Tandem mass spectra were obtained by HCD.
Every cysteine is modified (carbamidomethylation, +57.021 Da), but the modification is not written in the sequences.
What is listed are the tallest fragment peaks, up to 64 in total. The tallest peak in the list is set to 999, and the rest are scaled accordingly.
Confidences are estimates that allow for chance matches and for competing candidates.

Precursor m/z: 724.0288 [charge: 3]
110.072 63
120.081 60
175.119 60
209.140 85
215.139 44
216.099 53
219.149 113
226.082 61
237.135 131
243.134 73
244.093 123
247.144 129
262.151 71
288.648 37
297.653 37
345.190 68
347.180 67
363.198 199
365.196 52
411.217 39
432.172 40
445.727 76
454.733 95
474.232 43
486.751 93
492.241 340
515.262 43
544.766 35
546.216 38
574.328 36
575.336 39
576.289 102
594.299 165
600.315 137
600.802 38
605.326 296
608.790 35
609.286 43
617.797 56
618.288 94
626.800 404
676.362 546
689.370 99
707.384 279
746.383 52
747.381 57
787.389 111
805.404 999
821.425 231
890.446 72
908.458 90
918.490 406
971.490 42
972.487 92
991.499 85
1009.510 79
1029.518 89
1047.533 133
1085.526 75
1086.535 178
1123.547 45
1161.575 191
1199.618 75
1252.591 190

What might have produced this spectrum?
#1 HVQQTLNSTNEIEALETSR (prob. 0.99)

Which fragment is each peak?
m/z 110.072: Imm-H
m/z 175.119: y1
m/z 209.140: a2
m/z 215.139: internal TL
m/z 216.099: internal TN
m/z 226.082: internal NE-H2O
m/z 237.135: b2
m/z 243.134: internal EI
m/z 244.093: internal NE
m/z 262.151: y2
m/z 288.648: b5-H2O^2
m/z 297.653: b5^2
m/z 345.190: y3-H2O
m/z 347.180: b3-H2O
m/z 363.198: y3
m/z 365.196: b3
m/z 411.217: b7^2
m/z 432.172: internal STNE
m/z 445.727: b8-H2O^2
m/z 454.733: b8^2
m/z 474.232: y4-H2O
m/z 492.241: y4
m/z 515.262: y9-H2O^2
m/z 576.289: b5-H2O
m/z 594.299: b5
m/z 605.326: y5
m/z 617.797: b11-H2O^2
m/z 618.288: b11-NH3^2
m/z 626.800: b11^2
m/z 676.362: y6
m/z 689.370: b6-H2O
m/z 707.384: b6
m/z 787.389: y7-H2O
m/z 805.404: y7
m/z 821.425: b7
m/z 890.446: b8-H2O
m/z 908.458: b8
m/z 918.490: y8
m/z 991.499: b9-H2O
m/z 1009.510: b9
m/z 1029.518: y9-H2O
m/z 1047.533: y9
m/z 1123.547: b10
m/z 1161.575: y10
m/z 1252.591: b11

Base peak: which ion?
m/z 805.404 is identified as y7, representing the last 7 residues (EALETSR), charge 1+.